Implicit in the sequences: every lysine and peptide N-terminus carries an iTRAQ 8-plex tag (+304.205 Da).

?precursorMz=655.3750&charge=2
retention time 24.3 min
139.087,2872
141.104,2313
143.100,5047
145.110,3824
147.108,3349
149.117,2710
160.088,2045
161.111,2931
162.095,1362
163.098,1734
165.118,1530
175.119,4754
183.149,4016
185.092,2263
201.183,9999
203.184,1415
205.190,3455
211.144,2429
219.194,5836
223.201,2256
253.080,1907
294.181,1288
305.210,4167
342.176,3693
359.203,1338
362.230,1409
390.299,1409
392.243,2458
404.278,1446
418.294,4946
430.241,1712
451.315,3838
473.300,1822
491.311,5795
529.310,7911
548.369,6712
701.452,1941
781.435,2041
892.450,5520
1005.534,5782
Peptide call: ITFDVAPSR
Confidence: firm
Next best: -
Modifications: only the fixed ones; Error: +0.8 ppm; Bonds covered: 5 of 8; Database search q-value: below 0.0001; Protein: Nodal modulator (A0A3Q1F8N1); Protein positions: 297-305; Observed mass: 1308.735 Da
Matched peaks:
175.119  y1
305.210  tag ion
342.176  y3-NH3
359.203  y3
390.299  a1
418.294  b1
430.241  y4
529.310  y5
781.435  b4
892.450  y8

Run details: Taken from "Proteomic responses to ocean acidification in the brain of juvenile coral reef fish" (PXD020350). The specimen is from Acanthochromis polyacanthus. Experimental condition: material: whole brain; time: juvenile, 5 weeks old; extract: protein, tryptic peptides, SCX fractionated; mixed channels: control and elevated CO2 (short-term, long-term, inter-generational) for sensitive and tolerant parental phenotypes. Proteolytic enzyme: trypsin. Spectra from Q Exactive HF.